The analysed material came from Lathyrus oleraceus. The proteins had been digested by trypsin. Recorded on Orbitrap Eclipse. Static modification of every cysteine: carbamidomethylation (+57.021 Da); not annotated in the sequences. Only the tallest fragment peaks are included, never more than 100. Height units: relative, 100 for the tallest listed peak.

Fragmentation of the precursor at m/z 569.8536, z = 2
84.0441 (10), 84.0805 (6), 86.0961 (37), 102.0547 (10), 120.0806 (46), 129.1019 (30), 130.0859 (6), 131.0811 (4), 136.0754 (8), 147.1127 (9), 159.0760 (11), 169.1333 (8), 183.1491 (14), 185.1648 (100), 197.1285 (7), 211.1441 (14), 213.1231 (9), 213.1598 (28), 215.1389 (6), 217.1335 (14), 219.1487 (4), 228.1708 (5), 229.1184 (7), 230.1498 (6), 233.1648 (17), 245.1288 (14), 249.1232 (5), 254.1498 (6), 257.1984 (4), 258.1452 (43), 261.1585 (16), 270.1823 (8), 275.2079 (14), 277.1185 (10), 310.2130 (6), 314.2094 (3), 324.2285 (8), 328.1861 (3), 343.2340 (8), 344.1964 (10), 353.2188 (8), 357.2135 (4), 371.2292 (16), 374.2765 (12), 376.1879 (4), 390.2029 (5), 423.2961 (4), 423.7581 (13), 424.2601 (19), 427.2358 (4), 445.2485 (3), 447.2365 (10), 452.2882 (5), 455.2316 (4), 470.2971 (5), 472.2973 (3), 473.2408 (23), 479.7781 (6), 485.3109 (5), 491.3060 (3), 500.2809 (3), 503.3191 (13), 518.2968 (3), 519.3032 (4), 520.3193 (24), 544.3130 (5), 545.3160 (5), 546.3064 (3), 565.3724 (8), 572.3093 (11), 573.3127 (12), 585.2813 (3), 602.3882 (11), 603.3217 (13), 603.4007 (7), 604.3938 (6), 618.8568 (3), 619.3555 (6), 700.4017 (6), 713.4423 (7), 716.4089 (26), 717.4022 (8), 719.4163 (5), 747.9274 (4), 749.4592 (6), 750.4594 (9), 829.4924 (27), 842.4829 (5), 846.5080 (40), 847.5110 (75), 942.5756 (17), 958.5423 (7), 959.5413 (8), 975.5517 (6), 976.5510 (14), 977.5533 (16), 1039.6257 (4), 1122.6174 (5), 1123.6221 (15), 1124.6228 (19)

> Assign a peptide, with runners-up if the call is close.
VPLILGVWGGK (prob. 99%)

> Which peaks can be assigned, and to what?
84.0805 = imm K-NH3; 86.0961 = imm L/I; 129.1019 = y1-H2O; 130.0859 = y1-NH3; 147.1127 = y1; 169.1333 = a2; 197.1285 = b2; 261.1585 = y3; 310.2130 = b3; 423.2961 = b4; 447.2365 = y4; 520.3193 = y10²⁺; 546.3064 = y5; 603.3217 = y6; 716.4089 = y7; 829.4924 = y8; 942.5756 = y9; 1039.6257 = y10
Likely co-fragmented peptide: VLTGVLFEPFVEVKK (3+, m/z 569.00): 213.1598 = b2; 275.2079 = y2; 314.2094 = b3; 371.2292 = b4; 374.2765 = y3; 470.2971 = b5; 503.3191 = y4; 602.3882 = y5; 749.4592 = y6; 846.5080 = y7; 975.5517 = y8; 1122.6174 = y9